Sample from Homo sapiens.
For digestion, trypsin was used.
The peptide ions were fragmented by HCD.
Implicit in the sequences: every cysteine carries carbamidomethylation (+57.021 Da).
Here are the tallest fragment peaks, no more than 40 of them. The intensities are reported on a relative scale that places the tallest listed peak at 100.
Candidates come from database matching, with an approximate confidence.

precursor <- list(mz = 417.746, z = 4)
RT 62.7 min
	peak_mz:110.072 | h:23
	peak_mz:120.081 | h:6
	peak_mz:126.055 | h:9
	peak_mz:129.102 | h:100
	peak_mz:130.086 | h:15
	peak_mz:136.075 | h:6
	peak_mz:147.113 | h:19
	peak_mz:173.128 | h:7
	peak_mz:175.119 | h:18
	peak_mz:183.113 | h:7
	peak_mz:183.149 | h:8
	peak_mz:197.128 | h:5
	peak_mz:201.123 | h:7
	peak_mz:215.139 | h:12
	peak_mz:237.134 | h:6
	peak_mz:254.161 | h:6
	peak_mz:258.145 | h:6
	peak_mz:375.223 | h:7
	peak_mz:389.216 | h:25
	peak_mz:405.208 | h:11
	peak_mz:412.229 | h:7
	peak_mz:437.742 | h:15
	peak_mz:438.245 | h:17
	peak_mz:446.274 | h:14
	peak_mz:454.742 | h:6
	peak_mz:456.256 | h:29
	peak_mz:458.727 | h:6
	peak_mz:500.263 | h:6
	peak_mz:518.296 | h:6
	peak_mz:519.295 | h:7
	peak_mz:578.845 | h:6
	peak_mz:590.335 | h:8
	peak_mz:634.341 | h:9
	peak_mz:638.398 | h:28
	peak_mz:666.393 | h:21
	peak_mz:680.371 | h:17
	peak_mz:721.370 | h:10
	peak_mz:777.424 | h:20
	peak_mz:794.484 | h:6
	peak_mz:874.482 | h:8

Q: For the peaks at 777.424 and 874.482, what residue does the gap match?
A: Delta = 97.058; match: proline (P) (residue mass 97.053).

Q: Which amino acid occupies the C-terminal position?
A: That is lysine (K).

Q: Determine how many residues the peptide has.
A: Number of residues: 15.

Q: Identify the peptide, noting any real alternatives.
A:
#1 RPTTPIKPPPAHVEK: 99%

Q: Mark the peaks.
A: 110.072 imm H, 129.102 y1-H2O, 130.086 y1-NH3, 147.113 y1, 237.134 b2-NH3, 254.161 b2, 258.145 y2-H2O, 375.223 y3, 389.216 y7(2+), 437.742 y8(2+), 438.245 b4-H2O, 446.274 b8(2+), 456.256 b4, 500.263 internal PPPAH, 578.845 b11(2+), 638.398 a6, 666.393 b6, 680.371 y6, 777.424 y7, 794.484 b7, 874.482 y8

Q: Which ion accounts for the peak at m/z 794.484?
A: The peak at m/z 794.484 is assigned to b7, which represents the first 7 residues (RPTTPIK), charge 1+.